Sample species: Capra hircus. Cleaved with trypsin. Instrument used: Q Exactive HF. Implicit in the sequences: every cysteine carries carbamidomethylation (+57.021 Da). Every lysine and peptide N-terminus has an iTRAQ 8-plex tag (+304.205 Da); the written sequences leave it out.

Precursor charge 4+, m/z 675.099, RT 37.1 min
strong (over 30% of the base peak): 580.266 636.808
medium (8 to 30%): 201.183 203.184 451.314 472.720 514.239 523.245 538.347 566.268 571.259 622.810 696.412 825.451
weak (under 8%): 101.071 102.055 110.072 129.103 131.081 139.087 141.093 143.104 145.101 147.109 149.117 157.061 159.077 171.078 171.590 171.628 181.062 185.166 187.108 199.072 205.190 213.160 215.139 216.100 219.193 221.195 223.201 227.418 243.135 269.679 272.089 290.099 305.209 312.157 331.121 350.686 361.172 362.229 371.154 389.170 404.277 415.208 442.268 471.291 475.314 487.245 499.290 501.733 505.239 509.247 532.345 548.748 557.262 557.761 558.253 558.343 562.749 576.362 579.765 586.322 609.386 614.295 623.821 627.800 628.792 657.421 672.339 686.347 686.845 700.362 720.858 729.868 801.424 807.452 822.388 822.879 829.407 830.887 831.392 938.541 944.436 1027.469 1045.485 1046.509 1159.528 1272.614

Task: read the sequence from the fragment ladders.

The neutral mass calculated from the precursor m/z 675.099 and charge 4+ is 2696.367 Da.

y ladder, starting at 19.018 for water plus a proton, read from the C-terminus:
y1 451.314: +432.296 = K(+304.21)
y2 538.347: +87.033 = S
y3 609.386: +71.039 = A
y4 696.412: +87.026 = S
y5 825.451: +129.039 = E
y6 938.541: +113.090 = L/I
Last y ion to whole peptide (MH+): 1758.83 = a gap (residues unknown)

With a proton (1.007) as the starting point, the b ladder from the N-terminus reads:
b1 362.229: +361.222 = G with the terminal +304.21
b2 499.290: +137.061 = H
b3 586.322: +87.032 = S
b4 700.362: +114.040 = N
b5 829.407: +129.045 = E
b6 944.436: +115.029 = D
b7 1045.485: +101.049 = T
b8 1159.528: +114.043 = N
b9 1272.614: +113.086 = L/I

Across the two ladders, b 1272.614 to the complement of y 938.541: 487.23 = a gap (residues unknown)

So far the sequence reads GHSNEDTNL[487.23]LESASK, with masses in place of the unread parts. Any L could be I.

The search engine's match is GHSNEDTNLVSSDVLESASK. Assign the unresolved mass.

The gap of 487.23 is VSSDV, calculated 487.228.
The whole peptide comes to 2696.371 Da, against 2696.367 measured.

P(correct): 0.99
Peak identities: 451.314: y1; 538.347: y2; 269.679: y2^2; 609.386: y3; 696.412: y4; 825.451: y5; 938.541: y6; 362.229: b1; 499.290: b2; 586.322: b3; 700.362: b4; 350.686: b4^2; 829.407: b5; 415.208: b5^2; 944.436: b6; 472.720: b6^2; 1045.485: b7; 523.245: b7^2; 1159.528: b8; 580.266: b8^2; 1272.614: b9; 636.808: b9^2; 686.347: b10^2; 729.868: b11^2; 830.887: b13^2; 807.452: y5-H2O; 1027.469: b7-H2O; 514.239: b7-H2O^2; 571.259: b8-H2O^2; 627.800: b9-H2O^2; 720.858: b11-H2O^2; 471.291: a2; 131.081: internal-SA-CO; 159.077: internal-SA; 185.166: internal-LV-CO; 187.108: internal-VS; 213.160: internal-LV; 215.139: internal-LE-CO; 243.135: internal-LE; 272.089: internal-SSD-H2O; 290.099: internal-SSD; 331.121: internal-SNE; 102.055: imm(E); 110.072: imm(H); 305.209: whole tag; 686.845: b10^2 13C; 831.392: b13^2 13C